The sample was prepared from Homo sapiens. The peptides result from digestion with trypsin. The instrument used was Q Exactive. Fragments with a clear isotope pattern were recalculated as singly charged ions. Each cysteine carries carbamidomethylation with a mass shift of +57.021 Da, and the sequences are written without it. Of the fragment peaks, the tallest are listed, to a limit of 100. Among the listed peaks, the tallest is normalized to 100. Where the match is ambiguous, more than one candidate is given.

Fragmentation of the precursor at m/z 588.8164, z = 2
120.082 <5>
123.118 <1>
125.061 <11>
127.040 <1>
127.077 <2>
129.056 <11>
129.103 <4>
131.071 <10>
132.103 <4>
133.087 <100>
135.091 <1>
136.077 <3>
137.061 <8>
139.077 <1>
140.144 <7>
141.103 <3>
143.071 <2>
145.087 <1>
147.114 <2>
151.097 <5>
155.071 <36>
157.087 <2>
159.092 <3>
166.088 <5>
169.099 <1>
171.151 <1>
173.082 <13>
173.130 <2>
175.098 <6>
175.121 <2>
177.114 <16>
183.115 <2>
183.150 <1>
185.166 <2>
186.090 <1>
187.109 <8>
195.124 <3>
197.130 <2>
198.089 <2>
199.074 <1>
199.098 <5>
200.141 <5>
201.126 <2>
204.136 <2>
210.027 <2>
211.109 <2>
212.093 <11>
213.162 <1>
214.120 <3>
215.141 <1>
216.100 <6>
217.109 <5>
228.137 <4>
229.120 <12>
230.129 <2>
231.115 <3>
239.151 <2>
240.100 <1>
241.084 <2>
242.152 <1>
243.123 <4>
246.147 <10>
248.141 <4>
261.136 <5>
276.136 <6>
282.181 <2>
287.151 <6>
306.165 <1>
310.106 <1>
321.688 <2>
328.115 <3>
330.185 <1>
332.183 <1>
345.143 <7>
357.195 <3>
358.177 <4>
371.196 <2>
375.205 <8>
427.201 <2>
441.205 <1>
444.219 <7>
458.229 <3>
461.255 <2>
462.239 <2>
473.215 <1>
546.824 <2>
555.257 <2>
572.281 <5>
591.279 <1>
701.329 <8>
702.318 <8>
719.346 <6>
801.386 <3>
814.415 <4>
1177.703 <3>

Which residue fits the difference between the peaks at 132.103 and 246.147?
Observed 114.044, residue mass 114.043, matched to asparagine (N).

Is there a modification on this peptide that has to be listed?
None.

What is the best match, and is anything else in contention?
QFVSQELVNL
Match confidence: 99%

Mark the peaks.
132.103: y1; 246.147: y2; 276.136: b2; 375.205: b3; 462.239: b4; 719.346: b6; 228.137: y2-H2O; 229.120: y2-NH3; 357.195: b3-H2O; 358.177: b3-NH3; 701.329: b6-H2O; 702.318: b6-NH3; 814.415: b7-H2O; 248.141: a2; 120.082: imm. F

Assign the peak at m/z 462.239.
At m/z 462.239 the ion is b4, which denotes the first 4 residues (QFVS), charge 1+.

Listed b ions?
b2, b3, b4 and b6.

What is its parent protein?
Alpha/beta hydrolase domain-containing protein 17B (ABHD17B, Q5VST6), residues 279 to 288.

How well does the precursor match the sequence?
The expected m/z is 588.8166, making the error -0.3 ppm.